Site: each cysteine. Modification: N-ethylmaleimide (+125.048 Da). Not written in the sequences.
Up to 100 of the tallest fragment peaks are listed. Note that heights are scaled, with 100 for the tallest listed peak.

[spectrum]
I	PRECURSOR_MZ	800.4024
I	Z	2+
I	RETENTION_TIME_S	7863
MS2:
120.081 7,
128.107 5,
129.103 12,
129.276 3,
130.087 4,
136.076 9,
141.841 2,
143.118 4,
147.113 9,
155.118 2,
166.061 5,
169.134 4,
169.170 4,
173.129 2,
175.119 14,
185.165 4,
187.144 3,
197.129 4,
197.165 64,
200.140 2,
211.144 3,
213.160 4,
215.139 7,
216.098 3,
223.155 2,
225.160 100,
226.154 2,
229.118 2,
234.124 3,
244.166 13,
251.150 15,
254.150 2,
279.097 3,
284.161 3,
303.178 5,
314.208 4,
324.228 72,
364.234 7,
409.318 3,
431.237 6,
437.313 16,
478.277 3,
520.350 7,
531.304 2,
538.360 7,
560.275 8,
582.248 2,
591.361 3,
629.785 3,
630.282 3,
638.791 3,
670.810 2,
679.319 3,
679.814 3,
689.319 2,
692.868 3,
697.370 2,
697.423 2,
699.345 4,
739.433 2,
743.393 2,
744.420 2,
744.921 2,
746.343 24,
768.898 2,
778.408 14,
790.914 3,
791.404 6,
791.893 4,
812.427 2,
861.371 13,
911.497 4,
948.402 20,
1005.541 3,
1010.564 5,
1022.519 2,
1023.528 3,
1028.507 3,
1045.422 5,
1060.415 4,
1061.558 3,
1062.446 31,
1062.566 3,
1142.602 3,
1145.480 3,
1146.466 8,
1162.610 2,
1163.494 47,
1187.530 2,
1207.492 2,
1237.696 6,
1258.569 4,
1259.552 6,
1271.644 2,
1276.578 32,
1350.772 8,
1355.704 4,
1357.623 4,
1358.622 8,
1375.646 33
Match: [Delta:H(2)C(2)]-VVVLTNSDGEEQQR
Estimated confidence: 0.85
Next best: -
Monoisotopic mass: 1598.7900 Da
Precursor mass error: +0.1 ppm
Explained intensity: 72%
Bonds covered: 12 of 13
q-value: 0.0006
Residues whose order the peaks leave open: V1-V2
Labelled peaks: 175.119 y1, 185.165 VL-CO internal, 187.144 LT-CO internal, 197.129 LT-H2O internal, 197.165 a2, 213.160 VL internal, 215.139 LT internal, 216.098 TN internal, 225.160 b2, 303.178 y2, 314.208 VLT internal, 324.228 b3, 409.318 a4, 431.237 y3, 437.313 b4, 520.350 b5-H2O, 538.360 b5, 560.275 y4, 582.248 y10++, 629.785 y11-H2O++, 630.282 y11-NH3++, 638.791 y11++, 679.319 y12-H2O++, 679.814 y12-NH3++, 689.319 y5, 739.433 b7, 746.343 y6, 791.404 prec-H2O++, 791.893 prec-NH3++, 861.371 y7, 948.402 y8, 1022.519 b10-H2O, 1045.422 y9-NH3, 1062.446 y9, 1145.480 y10-H2O, 1146.466 y10-NH3, 1163.494 y10, 1258.569 y11-H2O, 1259.552 y11-NH3, 1276.578 y11, 1357.623 y12-H2O, 1358.622 y12-NH3, 1375.646 y12

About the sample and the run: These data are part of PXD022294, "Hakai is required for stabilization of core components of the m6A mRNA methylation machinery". The sample comes from Drosophila melanogaster. Recorded for this sample: strain: S2R+; material: cells; genotype: control knockdown (lacZ dsRNA). Proteins were digested with trypsin. Spectra were recorded on Q Exactive Plus using HCD fragmentation.